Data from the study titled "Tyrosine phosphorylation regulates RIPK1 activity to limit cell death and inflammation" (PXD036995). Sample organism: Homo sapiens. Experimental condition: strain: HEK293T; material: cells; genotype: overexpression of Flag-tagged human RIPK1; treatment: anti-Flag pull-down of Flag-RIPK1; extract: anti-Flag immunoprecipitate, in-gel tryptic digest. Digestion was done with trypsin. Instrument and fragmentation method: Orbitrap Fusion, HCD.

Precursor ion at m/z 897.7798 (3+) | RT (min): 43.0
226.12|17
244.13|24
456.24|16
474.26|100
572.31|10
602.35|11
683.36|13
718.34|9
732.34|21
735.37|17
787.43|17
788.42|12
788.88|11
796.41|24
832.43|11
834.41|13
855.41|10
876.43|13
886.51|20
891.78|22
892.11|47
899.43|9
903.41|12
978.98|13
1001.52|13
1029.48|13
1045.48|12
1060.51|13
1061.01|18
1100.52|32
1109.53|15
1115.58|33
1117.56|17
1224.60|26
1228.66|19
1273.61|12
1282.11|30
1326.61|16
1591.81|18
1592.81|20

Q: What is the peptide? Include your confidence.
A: KN(deam)GGTLYYMAPEHLNDVNAKPTEK [0.98]

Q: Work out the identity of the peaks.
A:
- y4, 474.26
- y5, 602.35
- y7, 787.43
- y8, 886.51
- y9, 1001.52
- y10, 1115.58
- y11, 1228.66
- y12++, 683.36
- y14, 1591.81
- y14++, 796.41
- y17++, 978.98
- y18++, 1060.51
- y22++, 1224.60
- y23++, 1282.11
- b2, 244.13
- b6, 572.31
- b7, 735.37
- b9, 1029.48
- b10, 1100.52
- b12, 1326.61
- b13++, 732.34
- b14++, 788.88
- b16++, 903.41
- b19++, 1045.48
- b20++, 1109.53
- y4-H2O, 456.24
- y23-NH3++, 1273.61
- b2-H2O, 226.12
- b7-NH3, 718.34
- prec-H2O+++, 891.78
- prec-NH3+++, 892.11
- y18++ 13C, 1061.01
- y14 13C, 1592.81

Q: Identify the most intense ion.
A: That's y4 at m/z 474.26, in other words the last 4 residues (PTEK), charge 1+.